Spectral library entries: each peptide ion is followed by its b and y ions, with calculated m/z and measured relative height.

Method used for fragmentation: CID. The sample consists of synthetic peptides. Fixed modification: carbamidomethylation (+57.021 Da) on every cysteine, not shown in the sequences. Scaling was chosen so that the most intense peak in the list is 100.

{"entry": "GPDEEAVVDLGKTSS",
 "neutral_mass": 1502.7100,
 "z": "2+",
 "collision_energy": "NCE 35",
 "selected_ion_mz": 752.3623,
 "MZ": [270.108, 294.130, 354.182, 399.151, 403.716, 422.225, 453.251, 479.246, 488.769, 528.194, 553.290, 592.330, 599.231, 605.801, 617.812, 656.325, 675.325, 698.299, 699.841, 707.357, 723.852, 797.368, 806.425, 905.494, 912.395, 976.531, 1025.479, 1082.500, 1105.573, 1210.595, 1234.616, 1311.643, 1349.643],
 "y": [7, 6, 2, 9, 2, 13, 6, 37, 1, 13, 4, 42, 18, 9, 6, 28, 34, 55, 56, 100, 26, 39, 49, 31, 24, 25, 33, 12, 11, 24, 4, 13, 2],
 "ann": ["b3", "y3", "y7^2", "b4", "y8^2", "y4", "y9^2", "y5", "y10^2", "b5", "y11^2", "y6", "b6", "b12^2", "y12^2", "b13^2", "y13^2", "b7", "b14^2", "y7", "y14^2", "b8", "y8", "y9", "b9", "y10", "b10", "b11", "y11", "b12", "y12", "b13", "y13"]}

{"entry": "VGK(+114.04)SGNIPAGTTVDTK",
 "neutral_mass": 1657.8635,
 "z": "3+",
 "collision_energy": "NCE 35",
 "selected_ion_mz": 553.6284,
 "MZ": [248.160, 363.187, 385.711, 399.235, 434.238, 445.235, 462.256, 469.756, 486.267, 498.267, 501.777, 563.304, 657.331, 664.351, 706.362, 721.373, 751.894, 770.416, 780.405, 792.410, 889.463],
 "y": [4, 6, 20, 2, 3, 100, 3, 6, 1, 2, 4, 2, 7, 2, 5, 10, 2, 51, 2, 7, 33],
 "ann": ["y2", "y3", "b7^2", "b3", "b8^2", "y9^2", "y4", "b9^2", "b4", "b10^2", "y10^2", "y5", "b6", "y6", "b14^2", "y7", "y14^2", "b7", "y15^2", "y8", "y9"]}

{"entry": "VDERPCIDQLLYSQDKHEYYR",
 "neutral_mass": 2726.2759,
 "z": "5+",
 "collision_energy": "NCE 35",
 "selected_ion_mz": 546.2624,
 "MZ": [215.103, 409.191, 448.225, 463.546, 493.224, 501.246, 557.253, 569.767, 581.621, 597.299, 613.795, 619.964, 670.337, 694.815, 743.353, 751.869, 807.899],
 "y": [6, 3, 9, 15, 6, 21, 12, 3, 3, 12, 100, 12, 9, 70, 6, 33, 6],
 "ann": ["b2", "y9^3", "y6^2", "y10^3", "b8^2", "y3", "b9^2", "y8^2", "y13^3", "b5", "b10^2", "y14^3", "b11^2", "y10^2", "y17^3", "b12^2", "y12^2"]}

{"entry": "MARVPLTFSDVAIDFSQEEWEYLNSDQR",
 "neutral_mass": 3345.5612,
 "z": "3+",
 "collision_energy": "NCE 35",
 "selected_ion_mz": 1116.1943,
 "MZ": [359.186, 418.204, 458.254, 502.273, 505.237, 559.787, 609.321, 619.279, 644.840, 668.391, 670.299, 701.382, 732.363, 734.821, 758.895, 769.439, 798.850, 832.429, 842.366, 875.945, 895.427, 915.900, 916.507, 939.975, 973.414, 1003.539, 1004.496, 1024.469, 1029.956, 1065.474, 1069.017, 1162.057, 1172.522, 1210.549, 1216.038, 1217.635, 1226.578, 1288.672, 1289.572, 1308.110, 1339.591, 1340.096, 1364.652, 1396.638, 1401.756, 1421.673, 1445.164, 1465.189, 1468.634, 1494.698, 1516.783, 1522.703, 1586.732, 1596.693, 1663.851, 1683.724, 1750.883, 1830.793, 1945.820],
 "y": [2, 6, 6, 1, 22, 6, 5, 75, 7, 8, 1, 6, 66, 10, 7, 5, 1, 12, 5, 9, 100, 3, 17, 9, 6, 5, 28, 67, 6, 9, 56, 34, 2, 51, 4, 40, 81, 17, 16, 55, 27, 23, 72, 1, 20, 49, 10, 5, 16, 4, 11, 16, 9, 5, 8, 9, 2, 3, 6],
 "ann": ["b3", "y3", "b4", "b9^2", "y4", "b10^2", "b11^2", "y5", "b12^2", "b6", "y10^2", "b13^2", "y6", "y11^2", "b14^2", "b7", "y12^2", "b15^2", "y13^2", "b16^2", "y7", "y14^2", "b8", "b17^2", "y15^2", "b9", "b18^2", "y8", "y16^2", "y17^2", "b19^2", "b20^2", "y19^2", "y9", "y20^2", "b11", "b21^2", "b12", "y21^2", "b22^2", "y10", "y22^2", "b23^2", "y23^2", "b13", "b24^2", "y24^2", "b25^2", "y11", "y25^2", "b14", "b26^2", "b27^2", "y12", "b15", "y13", "b16", "y14", "y15"]}

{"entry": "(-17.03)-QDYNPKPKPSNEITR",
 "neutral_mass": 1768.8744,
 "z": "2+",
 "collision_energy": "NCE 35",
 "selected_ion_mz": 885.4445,
 "MZ": [389.251, 504.173, 521.288, 585.336, 601.225, 633.862, 691.323, 719.368, 772.415, 798.389, 816.421, 826.373, 944.516, 954.468, 1041.569, 1169.664, 1266.716, 1381.638, 1595.770],
 "y": [2, 3, 3, 1, 2, 19, 2, 1, 42, 1, 35, 2, 4, 5, 100, 3, 5, 2, 1],
 "ann": ["y3", "b4", "y9^2", "y10^2", "b5", "y11^2", "b12^2", "y6", "y13^2", "b14^2", "y7", "b7", "y8", "b8", "y9", "y10", "y11", "b12", "b14"]}

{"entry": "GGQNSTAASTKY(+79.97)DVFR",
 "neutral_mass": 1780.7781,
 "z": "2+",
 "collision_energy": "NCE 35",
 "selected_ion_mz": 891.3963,
 "MZ": [322.187, 357.152, 421.256, 444.184, 502.244, 536.283, 545.231, 548.247, 583.766, 616.269, 619.284, 623.759, 669.808, 681.272, 687.306, 713.324, 730.806, 770.346, 774.338, 779.312, 804.341, 834.375, 862.886, 875.385, 907.407, 1003.480, 1008.455, 1095.487, 1166.524, 1237.561, 1246.510, 1338.609, 1361.537, 1425.641, 1460.605, 1539.684],
 "y": [13, 7, 66, 8, 7, 17, 10, 5, 4, 23, 12, 2, 26, 7, 18, 54, 4, 66, 10, 57, 5, 100, 6, 84, 21, 3, 28, 61, 45, 33, 3, 11, 24, 7, 3, 2],
 "ann": ["y2", "b4", "y3", "b5", "b11^2", "y4", "b6", "y8^2", "y9^2", "b7", "y10^2", "b12^2", "y11^2", "b13^2", "b8", "y12^2", "b14^2", "y13^2", "b9", "y5", "b15^2", "y14^2", "y15^2", "b10", "y6", "b11", "y7", "y8", "y9", "y10", "b12", "y11", "b13", "y12", "b14", "y13"]}

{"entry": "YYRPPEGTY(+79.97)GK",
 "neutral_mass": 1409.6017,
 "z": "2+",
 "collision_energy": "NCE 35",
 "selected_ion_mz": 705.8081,
 "MZ": [303.120, 327.134, 447.164, 464.694, 482.730, 483.235, 542.745, 548.212, 580.288, 604.245, 605.233, 624.276, 632.755, 677.341, 806.383, 831.328, 863.405, 928.381, 964.452, 1084.482, 1207.482, 1264.503],
 "y": [2, 3, 6, 4, 1, 86, 15, 4, 3, 1, 26, 8, 2, 3, 29, 6, 5, 100, 9, 5, 8, 8],
 "ann": ["y5^2", "b2", "y3", "y8^2", "b8^2", "b3", "y9^2", "y4", "b4", "b9^2", "y5", "y10^2", "b10^2", "b5", "b6", "y7", "b7", "y8", "b8", "y9", "b9", "b10"]}

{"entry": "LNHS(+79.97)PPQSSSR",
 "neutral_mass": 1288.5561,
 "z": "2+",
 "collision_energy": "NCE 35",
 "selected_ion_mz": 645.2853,
 "MZ": [262.151, 349.183, 365.193, 436.215, 463.192, 471.197, 532.192, 588.743, 629.244, 661.326, 758.379, 854.356, 925.378, 1062.436, 1115.452],
 "y": [2, 5, 8, 8, 3, 2, 100, 19, 9, 3, 85, 2, 24, 3, 1],
 "ann": ["y2", "y3", "b3", "y4", "y8^2", "b8^2", "b4", "y10^2", "b5", "y6", "y7", "b7", "y8", "y9", "b10"]}